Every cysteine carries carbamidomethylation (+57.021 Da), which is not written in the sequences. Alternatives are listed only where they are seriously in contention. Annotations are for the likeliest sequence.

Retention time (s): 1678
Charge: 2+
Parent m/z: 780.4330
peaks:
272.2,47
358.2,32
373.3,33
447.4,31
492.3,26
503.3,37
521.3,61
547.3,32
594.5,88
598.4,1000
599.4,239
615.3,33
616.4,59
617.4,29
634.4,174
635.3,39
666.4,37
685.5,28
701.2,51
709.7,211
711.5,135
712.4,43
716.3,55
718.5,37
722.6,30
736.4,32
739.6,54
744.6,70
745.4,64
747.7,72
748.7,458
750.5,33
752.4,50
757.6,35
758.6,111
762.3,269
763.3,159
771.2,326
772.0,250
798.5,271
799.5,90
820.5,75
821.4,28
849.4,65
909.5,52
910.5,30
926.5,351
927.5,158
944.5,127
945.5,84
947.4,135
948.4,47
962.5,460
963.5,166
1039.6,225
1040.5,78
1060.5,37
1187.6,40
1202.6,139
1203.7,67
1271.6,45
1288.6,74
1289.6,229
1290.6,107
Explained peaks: 272.2 is y2; 358.2 is b4; 373.3 is y3; 503.3 is b5-18; 521.3 is b5; 594.5 is b11^2+; 598.4 is y5; 599.4 is y5 isotope; 616.4 is b6-18; 634.4 is b6; 635.3 is b6 isotope; 709.7 is y12^2+; 711.5 is y6; 712.4 is y6 isotope; 762.3 is b7; 763.3 is b7 isotope; 771.2 is precursor-18^2+; 798.5 is y7; 799.5 is y7 isotope; 849.4 is b8; 909.5 is y8-17; 910.5 is y8-17 isotope; 926.5 is y8; 927.5 is y8 isotope; 944.5 is b9-18; 962.5 is b9; 963.5 is b9 isotope; 1039.6 is y9; 1040.5 is y9 isotope; 1187.6 is b11; 1202.6 is y10; 1203.7 is y10 isotope; 1288.6 is b12; 1289.6 is y11; 1290.6 is y11 isotope
Proposed sequence: AAKSYIQSLPQTPR
Confidence in the match: 0.99
PTMs: none
Elemental formula: C69H114N20O21
Calculated mass: 1558.8467 Da
Mass error: +3.0 ppm
Explained intensity: 73%
Precursor neutral mass: 1558.851 Da

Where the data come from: The spectra come from Orbitrap Fusion ETD, and fragmentation was by CID. Fragment masses are of low resolution, good to about 0.5 m/z. The peptides are synthetic standards.